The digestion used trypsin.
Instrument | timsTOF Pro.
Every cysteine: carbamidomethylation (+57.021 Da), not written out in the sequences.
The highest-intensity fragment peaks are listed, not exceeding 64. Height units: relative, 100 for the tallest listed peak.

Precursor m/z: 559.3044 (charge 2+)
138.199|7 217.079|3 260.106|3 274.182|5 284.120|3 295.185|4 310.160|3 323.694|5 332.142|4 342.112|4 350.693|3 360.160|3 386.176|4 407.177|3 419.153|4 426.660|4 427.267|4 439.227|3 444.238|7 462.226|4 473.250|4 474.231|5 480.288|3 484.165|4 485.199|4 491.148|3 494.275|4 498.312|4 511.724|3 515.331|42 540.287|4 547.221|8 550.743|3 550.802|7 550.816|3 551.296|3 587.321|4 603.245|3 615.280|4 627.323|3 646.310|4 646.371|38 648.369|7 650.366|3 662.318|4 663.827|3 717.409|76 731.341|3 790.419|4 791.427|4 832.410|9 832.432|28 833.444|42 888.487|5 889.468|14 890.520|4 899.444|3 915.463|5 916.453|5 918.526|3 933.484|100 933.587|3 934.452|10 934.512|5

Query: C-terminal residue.
Arginine [R].

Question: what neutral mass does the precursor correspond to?
Taking the proton mass 1.00728 off the m/z and then multiplying by 2 gives 1116.594 Da.

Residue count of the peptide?
10 residues.

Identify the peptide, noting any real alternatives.
AITDAMQIVR
Confidence in the match: very strong
Also possible: nothing close

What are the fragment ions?
internal MQ: 260.106
y6-NH3^2: 350.693
y4: 515.331
y5: 646.371
y6: 717.409
b7: 731.341
y7: 832.432
y8-NH3: 916.453
y8: 933.484

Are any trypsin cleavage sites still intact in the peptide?
Zero.

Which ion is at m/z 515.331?
For m/z 515.331, the assignment is y4: the last 4 residues (QIVR), charge 1+.

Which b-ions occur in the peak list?
b7.

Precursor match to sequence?
Referenced to the computed m/z of 559.3053, the error is -1.7 ppm.